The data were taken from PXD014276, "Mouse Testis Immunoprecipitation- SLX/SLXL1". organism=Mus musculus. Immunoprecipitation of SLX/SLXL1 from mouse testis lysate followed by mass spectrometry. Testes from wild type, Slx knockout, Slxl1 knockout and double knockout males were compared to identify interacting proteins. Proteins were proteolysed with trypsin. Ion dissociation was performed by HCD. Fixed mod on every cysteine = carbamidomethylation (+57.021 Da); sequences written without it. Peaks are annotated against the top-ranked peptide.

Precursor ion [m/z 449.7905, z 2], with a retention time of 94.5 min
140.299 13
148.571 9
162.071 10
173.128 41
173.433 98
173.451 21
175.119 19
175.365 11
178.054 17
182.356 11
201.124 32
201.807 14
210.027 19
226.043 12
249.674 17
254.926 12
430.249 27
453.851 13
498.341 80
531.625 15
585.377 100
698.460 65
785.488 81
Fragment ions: y1 +R (175.119), y4 +PLI (498.341), y4 2+ (249.674), y5 +S (585.377), y6 +I (698.460), y7 +S (785.488), b2 +LS (201.124), a2 (173.128)
Best match: LSISPLIR (confidence 99%)
Elemental formula: C41H75N11O11; Calculated monoisotopic mass: 897.5648 Da; Error: +1.9 ppm; Matched intensity: 59%; Bond coverage: 5 of 7; Measured neutral mass: 897.566 Da; Order not fixed by the main ion series: P5-I7